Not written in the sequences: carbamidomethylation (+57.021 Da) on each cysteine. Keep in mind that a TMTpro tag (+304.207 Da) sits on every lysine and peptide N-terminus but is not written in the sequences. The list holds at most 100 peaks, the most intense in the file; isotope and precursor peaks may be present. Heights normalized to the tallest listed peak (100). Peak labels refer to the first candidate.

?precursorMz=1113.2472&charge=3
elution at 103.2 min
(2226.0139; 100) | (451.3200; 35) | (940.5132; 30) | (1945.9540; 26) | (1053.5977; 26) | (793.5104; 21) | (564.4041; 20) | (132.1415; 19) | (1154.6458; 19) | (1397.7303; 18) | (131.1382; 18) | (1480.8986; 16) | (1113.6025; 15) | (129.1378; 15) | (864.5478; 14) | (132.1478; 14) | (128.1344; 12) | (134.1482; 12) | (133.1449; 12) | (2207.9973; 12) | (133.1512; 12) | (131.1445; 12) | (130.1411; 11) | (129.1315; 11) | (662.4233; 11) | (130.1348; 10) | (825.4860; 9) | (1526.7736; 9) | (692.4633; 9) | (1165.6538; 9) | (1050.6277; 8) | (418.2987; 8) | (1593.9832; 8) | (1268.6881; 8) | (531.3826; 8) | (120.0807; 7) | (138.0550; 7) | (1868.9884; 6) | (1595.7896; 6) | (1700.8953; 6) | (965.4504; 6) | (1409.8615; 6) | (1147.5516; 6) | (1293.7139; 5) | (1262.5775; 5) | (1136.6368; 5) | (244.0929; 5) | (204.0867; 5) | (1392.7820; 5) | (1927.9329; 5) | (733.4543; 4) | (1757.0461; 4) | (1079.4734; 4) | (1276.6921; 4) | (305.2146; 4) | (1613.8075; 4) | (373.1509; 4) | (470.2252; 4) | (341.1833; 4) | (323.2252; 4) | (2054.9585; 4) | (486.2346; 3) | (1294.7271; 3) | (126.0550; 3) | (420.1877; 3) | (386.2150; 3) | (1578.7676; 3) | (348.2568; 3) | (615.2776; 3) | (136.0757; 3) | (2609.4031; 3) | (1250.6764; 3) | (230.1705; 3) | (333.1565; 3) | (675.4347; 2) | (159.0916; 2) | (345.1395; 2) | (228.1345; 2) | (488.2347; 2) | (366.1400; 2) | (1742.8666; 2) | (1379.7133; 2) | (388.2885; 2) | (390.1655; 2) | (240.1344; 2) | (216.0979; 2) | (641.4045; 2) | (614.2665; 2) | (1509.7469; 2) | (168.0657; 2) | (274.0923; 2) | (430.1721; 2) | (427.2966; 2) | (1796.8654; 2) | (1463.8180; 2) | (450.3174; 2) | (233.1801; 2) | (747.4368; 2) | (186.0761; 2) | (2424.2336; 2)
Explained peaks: 120.0807 -> imm F | 128.1344 -> reporter ion | 129.1315 -> reporter ion | 129.1378 -> reporter ion | 130.1348 -> reporter ion | 130.1411 -> reporter ion | 131.1382 -> reporter ion | 131.1445 -> reporter ion | 132.1415 -> reporter ion | 132.1478 -> reporter ion | 133.1449 -> reporter ion | 133.1512 -> reporter ion | 134.1482 -> reporter ion | 136.0757 -> imm Y | 159.0916 -> imm W | 216.0979 -> internal-TN | 228.1345 -> internal-VQ | 244.0929 -> internal-NE | 305.2146 -> whole tag | 333.1565 -> internal-FNA | 345.1395 -> internal-TNE | 373.1509 -> internal-DWA | 418.2987 -> b1 | 420.1877 -> internal-SFNA | 430.1721 -> internal-QDW | 451.3200 -> y1 | 531.3826 -> b2 | 564.4041 -> y2 | 662.4233 -> b3 | 675.4347 -> y3-NH3 | 692.4633 -> y3 | 793.5104 -> y4 | 825.4860 -> b4 | 864.5478 -> y5 | 940.5132 -> b5 | 1050.6277 -> y6 | 1053.5977 -> b6 | 1136.6368 -> b7-H2O | 1154.6458 -> b7 | 1165.6538 -> y7 | 1250.6764 -> b8-H2O | 1268.6881 -> b8 | 1276.6921 -> y8-NH3 | 1293.7139 -> y8 | 1294.7271 -> y8 iso1 | 1379.7133 -> b9-H2O | 1392.7820 -> y9 | 1397.7303 -> b9 | 1463.8180 -> y10 | 1509.7469 -> b10-NH3 | 1526.7736 -> b10 | 1595.7896 -> b11-H2O | 1613.8075 -> b11 | 1742.8666 -> b12-H2O | 1927.9329 -> b14-H2O | 1945.9540 -> b14
Candidate sequences:
- ILMYDITNEESFNAVQDWATQIK (near certain, 99%)
Modified residues: only the fixed ones | Elemental formula: C138[13C]14H235N31[15N]4O46S | Error: +0.0 ppm | Matched intensity: 66% | Cleavage: one end was not made by the enzyme

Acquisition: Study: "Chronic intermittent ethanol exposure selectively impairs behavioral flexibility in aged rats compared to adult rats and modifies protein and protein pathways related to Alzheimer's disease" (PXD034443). In terms of species, the sample is from Rattus norvegicus. Conditions of this sample: material: hippocampus; time: aged (70 weeks old at start); tmt mix: ethanol gavage and water gavage rats; fraction: 7. The peptides result from digestion with trypsin. Acquisition instrument: Q Exactive HF.